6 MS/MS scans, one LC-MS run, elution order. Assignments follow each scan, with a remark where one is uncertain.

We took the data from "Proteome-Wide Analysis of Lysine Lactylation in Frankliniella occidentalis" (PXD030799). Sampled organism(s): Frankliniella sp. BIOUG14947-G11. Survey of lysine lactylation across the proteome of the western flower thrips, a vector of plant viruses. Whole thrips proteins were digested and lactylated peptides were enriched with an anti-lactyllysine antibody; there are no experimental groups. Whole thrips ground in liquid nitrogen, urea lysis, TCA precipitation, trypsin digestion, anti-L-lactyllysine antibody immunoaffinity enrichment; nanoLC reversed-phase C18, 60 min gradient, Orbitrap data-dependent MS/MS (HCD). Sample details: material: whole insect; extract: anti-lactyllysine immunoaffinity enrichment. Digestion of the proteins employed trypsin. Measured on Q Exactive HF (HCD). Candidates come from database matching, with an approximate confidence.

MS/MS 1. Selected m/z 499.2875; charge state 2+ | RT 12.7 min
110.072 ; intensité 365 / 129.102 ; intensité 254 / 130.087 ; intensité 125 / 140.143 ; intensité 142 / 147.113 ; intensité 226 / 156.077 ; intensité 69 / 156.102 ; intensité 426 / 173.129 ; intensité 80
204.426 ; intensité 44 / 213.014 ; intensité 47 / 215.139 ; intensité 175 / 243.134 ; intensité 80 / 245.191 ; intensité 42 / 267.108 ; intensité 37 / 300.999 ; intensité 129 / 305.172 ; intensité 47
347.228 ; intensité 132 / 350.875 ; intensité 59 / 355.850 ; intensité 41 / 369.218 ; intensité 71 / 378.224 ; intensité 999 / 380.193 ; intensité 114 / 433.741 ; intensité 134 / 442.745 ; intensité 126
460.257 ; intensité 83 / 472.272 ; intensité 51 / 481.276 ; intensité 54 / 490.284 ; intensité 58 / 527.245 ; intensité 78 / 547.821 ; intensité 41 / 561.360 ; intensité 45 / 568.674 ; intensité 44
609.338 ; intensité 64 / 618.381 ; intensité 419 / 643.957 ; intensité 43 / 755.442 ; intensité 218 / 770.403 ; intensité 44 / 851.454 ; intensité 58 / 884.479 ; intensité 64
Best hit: LEHGTIK[Lactyl]K (90%)
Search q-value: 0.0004; Neutral mass: 996.560 Da
Peaks accounted for:
110.072 ; intensité 365 immonium H / 129.102 ; intensité 254 y(1)-H2O / 130.087 ; intensité 125 y(1)-NH3 / 140.143 ; intensité 142 unassigned / 147.113 ; intensité 226 y(1) / 156.077 ; intensité 69 unassigned / 156.102 ; intensité 426 unassigned / 173.129 ; intensité 80 unassigned
204.426 ; intensité 44 unassigned / 213.014 ; intensité 47 unassigned / 215.139 ; intensité 175 a(2) / 243.134 ; intensité 80 b(2) / 245.191 ; intensité 42 unassigned / 267.108 ; intensité 37 int EH / 300.999 ; intensité 129 unassigned / 305.172 ; intensité 47 unassigned
347.228 ; intensité 132 y(2) / 350.875 ; intensité 59 unassigned / 355.850 ; intensité 41 unassigned / 369.218 ; intensité 71 y(6)-H2O++ / 378.224 ; intensité 999 y(6)++ / 380.193 ; intensité 114 b(3) / 433.741 ; intensité 134 y(7)-H2O++ / 442.745 ; intensité 126 y(7)++
460.257 ; intensité 83 unassigned / 472.272 ; intensité 51 unassigned / 481.276 ; intensité 54 unassigned / 490.284 ; intensité 58 precursor-H2O++ / 527.245 ; intensité 78 unassigned / 547.821 ; intensité 41 unassigned / 561.360 ; intensité 45 y(4) / 568.674 ; intensité 44 unassigned
609.338 ; intensité 64 unassigned / 618.381 ; intensité 419 y(5) / 643.957 ; intensité 43 unassigned / 755.442 ; intensité 218 y(6) / 770.403 ; intensité 44 unassigned / 851.454 ; intensité 58 b(7) / 884.479 ; intensité 64 y(7)

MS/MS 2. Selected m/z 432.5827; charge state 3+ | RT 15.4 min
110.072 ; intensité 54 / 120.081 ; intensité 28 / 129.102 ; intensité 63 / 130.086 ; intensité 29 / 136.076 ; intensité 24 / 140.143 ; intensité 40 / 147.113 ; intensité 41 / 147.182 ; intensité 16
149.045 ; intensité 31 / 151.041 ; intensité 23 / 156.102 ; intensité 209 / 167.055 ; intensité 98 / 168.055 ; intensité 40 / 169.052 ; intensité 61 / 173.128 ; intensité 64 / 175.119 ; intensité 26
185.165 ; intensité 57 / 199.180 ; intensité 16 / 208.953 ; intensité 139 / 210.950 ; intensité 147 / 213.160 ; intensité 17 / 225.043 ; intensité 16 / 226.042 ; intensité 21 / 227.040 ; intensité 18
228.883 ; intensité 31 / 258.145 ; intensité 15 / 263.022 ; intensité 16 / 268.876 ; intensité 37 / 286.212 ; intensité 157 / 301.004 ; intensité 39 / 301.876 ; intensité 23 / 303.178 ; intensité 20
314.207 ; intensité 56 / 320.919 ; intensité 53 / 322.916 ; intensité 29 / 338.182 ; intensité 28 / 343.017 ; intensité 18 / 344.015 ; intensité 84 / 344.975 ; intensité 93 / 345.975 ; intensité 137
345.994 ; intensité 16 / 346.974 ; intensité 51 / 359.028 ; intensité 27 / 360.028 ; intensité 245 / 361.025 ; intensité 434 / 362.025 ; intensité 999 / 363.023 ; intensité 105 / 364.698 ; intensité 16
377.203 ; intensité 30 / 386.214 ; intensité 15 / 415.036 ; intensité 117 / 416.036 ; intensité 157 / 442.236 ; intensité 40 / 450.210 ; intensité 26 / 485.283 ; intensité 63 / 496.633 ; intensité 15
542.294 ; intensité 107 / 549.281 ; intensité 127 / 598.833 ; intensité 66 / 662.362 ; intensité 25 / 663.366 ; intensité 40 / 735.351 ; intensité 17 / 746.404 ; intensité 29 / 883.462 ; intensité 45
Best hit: VLK[Lactyl]HQQLTEK (40%)
Neutral mass: 1294.726 Da
Peaks accounted for:
110.072 ; intensité 54 immonium H / 120.081 ; intensité 28 unassigned / 129.102 ; intensité 63 y(1)-H2O / 130.086 ; intensité 29 y(1)-NH3 / 136.076 ; intensité 24 unassigned / 140.143 ; intensité 40 unassigned / 147.113 ; intensité 41 y(1) / 147.182 ; intensité 16 unassigned
149.045 ; intensité 31 unassigned / 151.041 ; intensité 23 unassigned / 156.102 ; intensité 209 unassigned / 167.055 ; intensité 98 unassigned / 168.055 ; intensité 40 unassigned / 169.052 ; intensité 61 unassigned / 173.128 ; intensité 64 unassigned / 175.119 ; intensité 26 unassigned
185.165 ; intensité 57 a(2) / 199.180 ; intensité 16 unassigned / 208.953 ; intensité 139 unassigned / 210.950 ; intensité 147 unassigned / 213.160 ; intensité 17 b(2) / 225.043 ; intensité 16 unassigned / 226.042 ; intensité 21 unassigned / 227.040 ; intensité 18 unassigned
228.883 ; intensité 31 unassigned / 258.145 ; intensité 15 y(2)-H2O / 263.022 ; intensité 16 unassigned / 268.876 ; intensité 37 unassigned / 286.212 ; intensité 157 unassigned / 301.004 ; intensité 39 unassigned / 301.876 ; intensité 23 unassigned / 303.178 ; intensité 20 unassigned
314.207 ; intensité 56 unassigned / 320.919 ; intensité 53 unassigned / 322.916 ; intensité 29 unassigned / 338.182 ; intensité 28 unassigned / 343.017 ; intensité 18 unassigned / 344.015 ; intensité 84 unassigned / 344.975 ; intensité 93 unassigned / 345.975 ; intensité 137 unassigned
345.994 ; intensité 16 unassigned / 346.974 ; intensité 51 unassigned / 359.028 ; intensité 27 unassigned / 360.028 ; intensité 245 unassigned / 361.025 ; intensité 434 unassigned / 362.025 ; intensité 999 unassigned / 363.023 ; intensité 105 unassigned / 364.698 ; intensité 16 y(6)-H2O++
377.203 ; intensité 30 y(3) / 386.214 ; intensité 15 unassigned / 415.036 ; intensité 117 unassigned / 416.036 ; intensité 157 unassigned / 442.236 ; intensité 40 y(7)++ / 450.210 ; intensité 26 unassigned / 485.283 ; intensité 63 unassigned / 496.633 ; intensité 15 unassigned
542.294 ; intensité 107 y(8)++ / 549.281 ; intensité 127 unassigned / 598.833 ; intensité 66 y(9)++ / 662.362 ; intensité 25 unassigned / 663.366 ; intensité 40 unassigned / 735.351 ; intensité 17 unassigned / 746.404 ; intensité 29 y(6) / 883.462 ; intensité 45 y(7)

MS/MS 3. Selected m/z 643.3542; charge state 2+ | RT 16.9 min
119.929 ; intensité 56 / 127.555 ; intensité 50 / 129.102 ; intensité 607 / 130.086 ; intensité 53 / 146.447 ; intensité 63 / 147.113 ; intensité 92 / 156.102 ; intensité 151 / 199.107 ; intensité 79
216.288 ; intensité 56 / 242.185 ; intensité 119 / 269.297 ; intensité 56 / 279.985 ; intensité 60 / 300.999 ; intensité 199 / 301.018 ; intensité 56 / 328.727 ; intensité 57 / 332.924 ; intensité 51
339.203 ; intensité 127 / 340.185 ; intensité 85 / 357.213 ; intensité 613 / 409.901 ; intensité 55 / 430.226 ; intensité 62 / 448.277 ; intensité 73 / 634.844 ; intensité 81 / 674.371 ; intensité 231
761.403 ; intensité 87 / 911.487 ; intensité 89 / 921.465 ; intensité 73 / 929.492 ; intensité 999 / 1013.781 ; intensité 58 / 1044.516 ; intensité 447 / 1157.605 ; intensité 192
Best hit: KLDPASPETK[Lactyl]K (90%)
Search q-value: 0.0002; Neutral mass: 1284.694 Da
Peaks accounted for:
119.929 ; intensité 56 unassigned / 127.555 ; intensité 50 unassigned / 129.102 ; intensité 607 y(1)-H2O / 130.086 ; intensité 53 y(1)-NH3 / 146.447 ; intensité 63 unassigned / 147.113 ; intensité 92 y(1) / 156.102 ; intensité 151 unassigned / 199.107 ; intensité 79 unassigned
216.288 ; intensité 56 unassigned / 242.185 ; intensité 119 b(2) / 269.297 ; intensité 56 unassigned / 279.985 ; intensité 60 unassigned / 300.999 ; intensité 199 unassigned / 301.018 ; intensité 56 unassigned / 328.727 ; intensité 57 unassigned / 332.924 ; intensité 51 unassigned
339.203 ; intensité 127 b(3)-H2O / 340.185 ; intensité 85 b(3)-NH3 / 357.213 ; intensité 613 b(3) / 409.901 ; intensité 55 unassigned / 430.226 ; intensité 62 unassigned / 448.277 ; intensité 73 y(3) / 634.844 ; intensité 81 precursor-NH3++ / 674.371 ; intensité 231 y(5)
761.403 ; intensité 87 y(6) / 911.487 ; intensité 89 y(8)-H2O / 921.465 ; intensité 73 b(9)-H2O / 929.492 ; intensité 999 y(8) / 1013.781 ; intensité 58 unassigned / 1044.516 ; intensité 447 y(9) / 1157.605 ; intensité 192 y(10)

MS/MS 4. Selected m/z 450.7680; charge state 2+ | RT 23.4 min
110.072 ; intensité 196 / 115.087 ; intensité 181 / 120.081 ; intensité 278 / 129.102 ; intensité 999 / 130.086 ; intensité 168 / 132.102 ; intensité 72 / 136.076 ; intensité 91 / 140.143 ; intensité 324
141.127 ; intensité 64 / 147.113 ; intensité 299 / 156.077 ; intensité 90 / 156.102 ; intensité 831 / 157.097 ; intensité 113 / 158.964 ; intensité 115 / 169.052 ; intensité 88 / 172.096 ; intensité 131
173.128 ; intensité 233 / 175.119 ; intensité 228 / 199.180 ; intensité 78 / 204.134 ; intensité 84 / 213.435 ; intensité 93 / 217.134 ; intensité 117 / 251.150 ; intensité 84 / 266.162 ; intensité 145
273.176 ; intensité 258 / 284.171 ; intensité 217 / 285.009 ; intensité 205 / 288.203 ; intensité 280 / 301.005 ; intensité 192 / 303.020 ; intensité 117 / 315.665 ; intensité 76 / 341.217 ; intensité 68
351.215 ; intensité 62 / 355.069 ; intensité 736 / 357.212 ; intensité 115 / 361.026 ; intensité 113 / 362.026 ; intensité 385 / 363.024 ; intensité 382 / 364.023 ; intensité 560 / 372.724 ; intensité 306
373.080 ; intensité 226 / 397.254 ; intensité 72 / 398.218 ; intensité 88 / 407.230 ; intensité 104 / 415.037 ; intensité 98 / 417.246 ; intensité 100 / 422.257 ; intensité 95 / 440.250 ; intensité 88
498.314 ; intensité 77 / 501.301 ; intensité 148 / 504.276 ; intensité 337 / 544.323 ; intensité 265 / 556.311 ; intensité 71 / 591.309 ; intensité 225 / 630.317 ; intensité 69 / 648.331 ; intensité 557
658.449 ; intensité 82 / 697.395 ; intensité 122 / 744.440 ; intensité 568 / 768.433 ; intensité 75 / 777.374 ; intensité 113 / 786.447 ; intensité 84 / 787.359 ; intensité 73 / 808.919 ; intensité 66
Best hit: GVK[Lactyl]FLHK (90%)
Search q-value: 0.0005; Neutral mass: 899.521 Da
Peaks accounted for:
110.072 ; intensité 196 immonium H / 115.087 ; intensité 181 unassigned / 120.081 ; intensité 278 immonium F / 129.102 ; intensité 999 a(2) / 130.086 ; intensité 168 y(1)-NH3 / 132.102 ; intensité 72 unassigned / 136.076 ; intensité 91 unassigned / 140.143 ; intensité 324 unassigned
141.127 ; intensité 64 unassigned / 147.113 ; intensité 299 y(1) / 156.077 ; intensité 90 unassigned / 156.102 ; intensité 831 unassigned / 157.097 ; intensité 113 b(2) / 158.964 ; intensité 115 unassigned / 169.052 ; intensité 88 unassigned / 172.096 ; intensité 131 unassigned
173.128 ; intensité 233 unassigned / 175.119 ; intensité 228 unassigned / 199.180 ; intensité 78 unassigned / 204.134 ; intensité 84 unassigned / 213.435 ; intensité 93 unassigned / 217.134 ; intensité 117 unassigned / 251.150 ; intensité 84 unassigned / 266.162 ; intensité 145 y(2)-H2O
273.176 ; intensité 258 unassigned / 284.171 ; intensité 217 y(2) / 285.009 ; intensité 205 unassigned / 288.203 ; intensité 280 unassigned / 301.005 ; intensité 192 unassigned / 303.020 ; intensité 117 unassigned / 315.665 ; intensité 76 unassigned / 341.217 ; intensité 68 unassigned
351.215 ; intensité 62 unassigned / 355.069 ; intensité 736 unassigned / 357.212 ; intensité 115 b(3) / 361.026 ; intensité 113 unassigned / 362.026 ; intensité 385 unassigned / 363.024 ; intensité 382 unassigned / 364.023 ; intensité 560 unassigned / 372.724 ; intensité 306 y(5)++
373.080 ; intensité 226 unassigned / 397.254 ; intensité 72 y(3) / 398.218 ; intensité 88 int FLH / 407.230 ; intensité 104 unassigned / 415.037 ; intensité 98 unassigned / 417.246 ; intensité 100 unassigned / 422.257 ; intensité 95 y(6)++ / 440.250 ; intensité 88 unassigned
498.314 ; intensité 77 unassigned / 501.301 ; intensité 148 unassigned / 504.276 ; intensité 337 b(4) / 544.323 ; intensité 265 y(4) / 556.311 ; intensité 71 unassigned / 591.309 ; intensité 225 unassigned / 630.317 ; intensité 69 unassigned / 648.331 ; intensité 557 unassigned
658.449 ; intensité 82 unassigned / 697.395 ; intensité 122 unassigned / 744.440 ; intensité 568 y(5) / 768.433 ; intensité 75 unassigned / 777.374 ; intensité 113 unassigned / 786.447 ; intensité 84 unassigned / 787.359 ; intensité 73 unassigned / 808.919 ; intensité 66 unassigned

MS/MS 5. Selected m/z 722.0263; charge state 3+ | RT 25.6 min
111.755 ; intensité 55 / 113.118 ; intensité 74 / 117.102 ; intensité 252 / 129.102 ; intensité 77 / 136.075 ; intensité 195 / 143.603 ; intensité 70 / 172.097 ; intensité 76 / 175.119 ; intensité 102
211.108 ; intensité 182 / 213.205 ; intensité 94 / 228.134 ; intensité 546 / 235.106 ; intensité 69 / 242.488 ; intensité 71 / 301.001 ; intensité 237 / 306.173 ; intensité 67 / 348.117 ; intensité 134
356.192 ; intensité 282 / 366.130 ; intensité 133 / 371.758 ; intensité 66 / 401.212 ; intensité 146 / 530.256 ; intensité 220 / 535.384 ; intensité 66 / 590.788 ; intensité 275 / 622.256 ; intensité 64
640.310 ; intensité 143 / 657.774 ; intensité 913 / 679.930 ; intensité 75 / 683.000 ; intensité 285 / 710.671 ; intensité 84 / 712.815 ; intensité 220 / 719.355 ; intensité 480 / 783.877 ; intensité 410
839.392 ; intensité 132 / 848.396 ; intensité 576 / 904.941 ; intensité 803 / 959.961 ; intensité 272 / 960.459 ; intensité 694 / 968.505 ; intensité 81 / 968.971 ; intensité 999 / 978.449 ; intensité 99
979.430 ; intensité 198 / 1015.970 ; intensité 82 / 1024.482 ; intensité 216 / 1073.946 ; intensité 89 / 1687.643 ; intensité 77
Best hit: VQQLEEGK[Lactyl]GPQRPDEPER (90%)
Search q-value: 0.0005; Neutral mass: 2163.057 Da
Peaks accounted for:
111.755 ; intensité 55 unassigned / 113.118 ; intensité 74 unassigned / 117.102 ; intensité 252 unassigned / 129.102 ; intensité 77 unassigned / 136.075 ; intensité 195 unassigned / 143.603 ; intensité 70 unassigned / 172.097 ; intensité 76 unassigned / 175.119 ; intensité 102 y(1)
211.108 ; intensité 182 b(2)-NH3 / 213.205 ; intensité 94 unassigned / 228.134 ; intensité 546 b(2) / 235.106 ; intensité 69 unassigned / 242.488 ; intensité 71 unassigned / 301.001 ; intensité 237 unassigned / 306.173 ; intensité 67 unassigned / 348.117 ; intensité 134 unassigned
356.192 ; intensité 282 b(3) / 366.130 ; intensité 133 unassigned / 371.758 ; intensité 66 unassigned / 401.212 ; intensité 146 y(3) / 530.256 ; intensité 220 y(4) / 535.384 ; intensité 66 unassigned / 590.788 ; intensité 275 y(10)++ / 622.256 ; intensité 64 unassigned
640.310 ; intensité 143 unassigned / 657.774 ; intensité 913 unassigned / 679.930 ; intensité 75 unassigned / 683.000 ; intensité 285 unassigned / 710.671 ; intensité 84 unassigned / 712.815 ; intensité 220 unassigned / 719.355 ; intensité 480 y(12)++ / 783.877 ; intensité 410 y(13)++
839.392 ; intensité 132 y(14)-H2O++ / 848.396 ; intensité 576 y(14)++ / 904.941 ; intensité 803 y(15)++ / 959.961 ; intensité 272 y(16)-H2O++ / 960.459 ; intensité 694 y(16)-NH3++ / 968.505 ; intensité 81 unassigned / 968.971 ; intensité 999 y(16)++ / 978.449 ; intensité 99 unassigned
979.430 ; intensité 198 unassigned / 1015.970 ; intensité 82 unassigned / 1024.482 ; intensité 216 unassigned / 1073.946 ; intensité 89 unassigned / 1687.643 ; intensité 77 unassigned

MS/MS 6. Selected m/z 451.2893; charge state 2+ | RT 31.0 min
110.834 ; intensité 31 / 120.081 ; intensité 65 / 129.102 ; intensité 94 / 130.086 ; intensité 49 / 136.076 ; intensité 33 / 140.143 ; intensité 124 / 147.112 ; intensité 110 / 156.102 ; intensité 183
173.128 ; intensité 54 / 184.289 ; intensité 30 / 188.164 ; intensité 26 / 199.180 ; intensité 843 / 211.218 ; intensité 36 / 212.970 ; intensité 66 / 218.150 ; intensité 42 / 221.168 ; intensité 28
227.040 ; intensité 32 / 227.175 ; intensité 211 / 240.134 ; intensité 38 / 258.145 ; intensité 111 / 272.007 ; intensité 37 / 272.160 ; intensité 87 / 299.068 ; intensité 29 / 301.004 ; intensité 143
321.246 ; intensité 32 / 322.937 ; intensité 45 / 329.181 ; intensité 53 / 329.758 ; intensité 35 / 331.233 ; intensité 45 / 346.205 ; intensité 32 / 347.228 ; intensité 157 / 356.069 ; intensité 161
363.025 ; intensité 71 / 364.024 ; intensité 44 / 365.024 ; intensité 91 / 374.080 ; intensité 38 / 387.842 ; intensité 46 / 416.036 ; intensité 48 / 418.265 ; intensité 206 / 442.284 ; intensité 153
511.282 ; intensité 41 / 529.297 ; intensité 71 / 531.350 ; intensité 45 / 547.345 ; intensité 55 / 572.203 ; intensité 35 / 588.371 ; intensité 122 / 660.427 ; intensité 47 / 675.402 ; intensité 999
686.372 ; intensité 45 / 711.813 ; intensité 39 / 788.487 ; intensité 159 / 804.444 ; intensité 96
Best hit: LLSGIAK[Lactyl]K (90%)
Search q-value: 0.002; Neutral mass: 900.564 Da
Peaks accounted for:
110.834 ; intensité 31 unassigned / 120.081 ; intensité 65 unassigned / 129.102 ; intensité 94 y(1)-H2O / 130.086 ; intensité 49 y(1)-NH3 / 136.076 ; intensité 33 unassigned / 140.143 ; intensité 124 unassigned / 147.112 ; intensité 110 y(1) / 156.102 ; intensité 183 unassigned
173.128 ; intensité 54 unassigned / 184.289 ; intensité 30 unassigned / 188.164 ; intensité 26 unassigned / 199.180 ; intensité 843 a(2) / 211.218 ; intensité 36 unassigned / 212.970 ; intensité 66 unassigned / 218.150 ; intensité 42 unassigned / 221.168 ; intensité 28 unassigned
227.040 ; intensité 32 unassigned / 227.175 ; intensité 211 b(2) / 240.134 ; intensité 38 int LSG-H2O / 258.145 ; intensité 111 int LSG / 272.007 ; intensité 37 unassigned / 272.160 ; intensité 87 int AK[Lactyl] / 299.068 ; intensité 29 unassigned / 301.004 ; intensité 143 unassigned
321.246 ; intensité 32 unassigned / 322.937 ; intensité 45 unassigned / 329.181 ; intensité 53 int SGIA / 329.758 ; intensité 35 unassigned / 331.233 ; intensité 45 unassigned / 346.205 ; intensité 32 unassigned / 347.228 ; intensité 157 y(2) / 356.069 ; intensité 161 unassigned
363.025 ; intensité 71 unassigned / 364.024 ; intensité 44 unassigned / 365.024 ; intensité 91 unassigned / 374.080 ; intensité 38 unassigned / 387.842 ; intensité 46 unassigned / 416.036 ; intensité 48 unassigned / 418.265 ; intensité 206 y(3) / 442.284 ; intensité 153 precursor-H2O++
511.282 ; intensité 41 unassigned / 529.297 ; intensité 71 unassigned / 531.350 ; intensité 45 y(4) / 547.345 ; intensité 55 unassigned / 572.203 ; intensité 35 unassigned / 588.371 ; intensité 122 y(5) / 660.427 ; intensité 47 unassigned / 675.402 ; intensité 999 y(6)
686.372 ; intensité 45 unassigned / 711.813 ; intensité 39 unassigned / 788.487 ; intensité 159 y(7) / 804.444 ; intensité 96 unassigned